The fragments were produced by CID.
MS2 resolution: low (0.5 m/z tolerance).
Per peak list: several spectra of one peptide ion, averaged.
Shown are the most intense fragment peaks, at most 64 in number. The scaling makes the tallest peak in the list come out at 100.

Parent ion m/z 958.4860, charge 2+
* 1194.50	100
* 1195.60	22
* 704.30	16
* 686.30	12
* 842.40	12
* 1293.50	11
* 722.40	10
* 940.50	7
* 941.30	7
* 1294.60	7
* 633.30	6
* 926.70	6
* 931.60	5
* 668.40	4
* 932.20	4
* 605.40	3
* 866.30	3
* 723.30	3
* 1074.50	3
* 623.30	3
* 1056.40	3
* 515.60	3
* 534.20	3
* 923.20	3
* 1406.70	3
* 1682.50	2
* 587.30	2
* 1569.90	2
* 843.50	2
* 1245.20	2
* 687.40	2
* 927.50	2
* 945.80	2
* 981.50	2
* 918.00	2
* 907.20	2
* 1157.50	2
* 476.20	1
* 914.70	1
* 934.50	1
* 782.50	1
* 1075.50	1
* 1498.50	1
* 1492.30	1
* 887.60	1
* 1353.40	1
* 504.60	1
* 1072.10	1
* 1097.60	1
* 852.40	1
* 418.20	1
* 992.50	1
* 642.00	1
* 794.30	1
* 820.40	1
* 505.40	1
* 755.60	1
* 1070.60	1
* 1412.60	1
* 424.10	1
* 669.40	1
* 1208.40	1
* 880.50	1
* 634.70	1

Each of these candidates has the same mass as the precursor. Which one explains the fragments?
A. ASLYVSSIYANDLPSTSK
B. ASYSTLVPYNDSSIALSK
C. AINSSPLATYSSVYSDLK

The answer is B. b and y ions matched in the spectrum: 5 for A, 14 for B and 3 for C.

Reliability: 99%
Peak labels: 605.40 b6-H2O, 623.30 b6, 704.30 b7-H2O, 722.40 b7, 723.30 b7 M+1, 923.20 y17 2+, 1194.50 y11, 1195.60 y11 M+1, 1293.50 y12, 1294.60 y12 M+1, 1406.70 y13, 1569.90 b15